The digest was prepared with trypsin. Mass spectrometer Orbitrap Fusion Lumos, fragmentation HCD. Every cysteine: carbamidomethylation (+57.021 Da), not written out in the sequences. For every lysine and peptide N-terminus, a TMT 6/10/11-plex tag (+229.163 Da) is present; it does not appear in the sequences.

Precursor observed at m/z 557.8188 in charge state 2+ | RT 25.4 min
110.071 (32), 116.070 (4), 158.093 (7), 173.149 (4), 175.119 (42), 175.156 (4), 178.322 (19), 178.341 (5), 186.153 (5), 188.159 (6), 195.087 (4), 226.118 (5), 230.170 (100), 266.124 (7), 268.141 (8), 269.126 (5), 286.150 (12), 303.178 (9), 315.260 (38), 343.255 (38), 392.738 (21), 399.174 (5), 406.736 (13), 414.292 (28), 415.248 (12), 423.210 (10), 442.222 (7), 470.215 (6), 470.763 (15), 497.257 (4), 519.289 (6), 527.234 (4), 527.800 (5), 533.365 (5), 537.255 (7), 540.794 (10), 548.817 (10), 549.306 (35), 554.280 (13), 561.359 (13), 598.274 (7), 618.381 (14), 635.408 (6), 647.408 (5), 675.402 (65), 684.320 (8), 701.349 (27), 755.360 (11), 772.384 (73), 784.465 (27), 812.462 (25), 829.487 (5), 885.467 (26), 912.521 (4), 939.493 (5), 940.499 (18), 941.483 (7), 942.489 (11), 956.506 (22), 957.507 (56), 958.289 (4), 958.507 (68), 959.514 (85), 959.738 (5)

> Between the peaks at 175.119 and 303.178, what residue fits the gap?
The peaks are 128.059 apart, matching glutamine (Q) with residue mass 128.059.

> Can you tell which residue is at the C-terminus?
Arginine (R).

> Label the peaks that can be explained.
110.07: immonium H, 158.09: y1-NH3, 175.12: y1, 195.09: GH internal, 230.17: whole tag, 266.12: HQ internal, 286.15: y2-NH3, 303.18: y2, 315.26: a1, 343.26: b1, 399.17: FGGH internal, 406.74: b6(2+), 414.29: b2, 423.21: y3-NH3, 470.76: b7(2+), 497.26: y4, 533.37: a3, 537.26: y5-NH3, 548.82: parent-H2O(2+), 549.31: parent-NH3(2+), 554.28: y5, 561.36: b3, 618.38: b4, 647.41: a5, 675.40: b5, 684.32: y6-NH3, 701.35: y6, 755.36: y7-NH3, 772.38: y7, 784.47: a6, 812.46: b6

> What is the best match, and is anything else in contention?
* IAFGGHQR, probability 99%

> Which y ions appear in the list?
y1, y2, y4, y5, y6 and y7.